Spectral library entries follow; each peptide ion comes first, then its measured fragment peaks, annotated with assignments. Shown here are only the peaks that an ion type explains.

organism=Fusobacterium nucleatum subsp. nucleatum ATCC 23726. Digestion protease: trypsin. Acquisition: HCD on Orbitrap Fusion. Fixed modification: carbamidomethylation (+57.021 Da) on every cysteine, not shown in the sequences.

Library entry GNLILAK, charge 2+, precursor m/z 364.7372
84.081,31 <Imm-K-NH3>
86.097,100 <Imm-L/I>
87.055,1 <Imm-N>
101.107,2 <Imm-K>
129.102,50 <y1-H2O>
130.086,24 <y1-NH3>
144.077,1 <a2>
147.113,36 <y1>
155.045,9 <b2-NH3>
172.072,13 <b2>
200.140,7 <y2-H2O>
201.124,3 <y2-NH3>
218.150,23 <y2>
285.156,2 <b3>
331.234,11 <y3>
340.260,1 <int(LIL)>
444.318,3 <y4>
Posterior probability: 0.95

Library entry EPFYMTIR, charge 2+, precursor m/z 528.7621
102.055,4 <a1>
104.053,4 <Imm-M>
120.081,100 <Imm-F>
136.076,55 <Imm-Y>
158.093,4 <y1-NH3>
175.119,32 <y1>
187.144,38 <int(TI-CO)>
197.129,4 <int(TI-H2O)>
199.108,5 <a2>
209.092,24 <b2-H2O>
215.139,16 <int(TI)>
217.134,8 <int(PF-CO)>
233.095,3 <int(MT)>
245.129,3 <int(PF)>
271.177,8 <y2-NH3>
283.145,29 <int(FY-CO)>
288.203,11 <y2>
311.139,6 <int(FY)>
356.161,5 <b3-H2O>
372.225,5 <y3-NH3>
378.149,2 <int(YMT-H2O)>
389.251,40 <y3>
396.161,2 <int(YMT)>
502.282,5 <y4-H2O>
503.267,5 <y4-NH3>
519.223,3 <b4-H2O>
520.292,72 <y4>
665.343,4 <y5-H2O>
666.331,2 <y5-NH3>
683.355,57 <y5>
830.423,40 <y6>
Posterior probability: 0.99

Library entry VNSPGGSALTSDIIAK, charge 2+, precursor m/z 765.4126
129.102,23 <y1-H2O>
130.086,13 <y1-NH3>
147.113,31 <y1>
155.082,17 <int(PG)>
157.097,19 <int(SP-CO)>
174.088,8 <int(NS-CO)>
185.092,12 <int(SP)>
186.124,31 <a2>
197.092,27 <b2-NH3>
200.140,10 <y2-H2O>
202.083,22 <int(NS)>
212.103,22 <int(PGG)>
214.119,100 <b2>
218.150,61 <y2>
224.103,24 <int(SPG-H2O)>
242.114,9 <int(SPG)>
281.125,18 <int(NSP-H2O)>
283.141,8 <b3-H2O>
284.125,11 <b3-NH3>
299.136,23 <int(NSP)>
301.151,36 <b3>
304.115,8 <int(TSD)>
331.235,39 <y3>
370.173,21 <int(PGGSA)>
417.199,21 <int(LTSD)>
444.319,29 <y4>
483.257,21 <int(PGGSAL)>
559.347,10 <y5>
606.337,13 <y13-H2O++>
615.342,88 <y13++>
646.378,34 <y6>
649.853,9 <y14-H2O++>
658.859,12 <y14++>
747.426,79 <y7>
860.510,52 <y8>
931.548,38 <y9>
1018.579,16 <y10>
1075.601,36 <y11>
1132.622,67 <y12>
1229.676,64 <y13>
1316.708,12 <y14>
Posterior probability: 0.99